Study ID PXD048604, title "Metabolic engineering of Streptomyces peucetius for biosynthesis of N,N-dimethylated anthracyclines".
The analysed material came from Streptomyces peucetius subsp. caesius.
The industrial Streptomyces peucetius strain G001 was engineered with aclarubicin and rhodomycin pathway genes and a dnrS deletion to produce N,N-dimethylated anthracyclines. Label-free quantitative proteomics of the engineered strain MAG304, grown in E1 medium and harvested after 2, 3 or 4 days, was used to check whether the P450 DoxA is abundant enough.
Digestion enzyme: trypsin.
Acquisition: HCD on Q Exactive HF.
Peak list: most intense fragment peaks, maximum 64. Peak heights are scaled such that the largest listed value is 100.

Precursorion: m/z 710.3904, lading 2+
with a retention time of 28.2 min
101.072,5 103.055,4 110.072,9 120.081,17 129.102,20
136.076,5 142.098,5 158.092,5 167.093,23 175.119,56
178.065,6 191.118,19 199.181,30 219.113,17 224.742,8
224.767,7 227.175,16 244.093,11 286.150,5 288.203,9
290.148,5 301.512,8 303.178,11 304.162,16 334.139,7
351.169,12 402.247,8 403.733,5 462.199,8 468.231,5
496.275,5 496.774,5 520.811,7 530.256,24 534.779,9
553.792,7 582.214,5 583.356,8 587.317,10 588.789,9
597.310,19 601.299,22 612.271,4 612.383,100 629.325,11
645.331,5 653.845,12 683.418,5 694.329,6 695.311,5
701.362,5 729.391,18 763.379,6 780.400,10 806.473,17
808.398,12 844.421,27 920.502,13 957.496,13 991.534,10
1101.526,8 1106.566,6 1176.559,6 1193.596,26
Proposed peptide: ILSDANH(cam)PLVQR
Confidence in the match: 90%
Runners-up: none found
Mods: carbamidomethylation on H7; Formula: C61H102N20O19; Theoretical neutral mass: 1418.7630 Da; Error: +2.3 ppm; Backbone bonds with an ion: 10 of 11; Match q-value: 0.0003
Fragment assignments:
ion	m/z
Imm-Q	101.072
Imm-H	110.072
y1-NH3	158.092
y1	175.119
a2	199.181
b2	227.175
y2-NH3	286.150
y2	303.178
y3	402.247
y6(2+)	403.733
y8(2+)	496.275
y8(2+) M+1	496.774
y9(2+)	553.792
y10-NH3(2+)	588.789
y10(2+)	597.310
y5	612.383
y11-NH3(2+)	645.331
y11(2+)	653.845
a7	780.400
y6	806.473
b7	808.398
y7	920.502
y8	991.534
y9	1106.566
y10-NH3	1176.559
y10	1193.596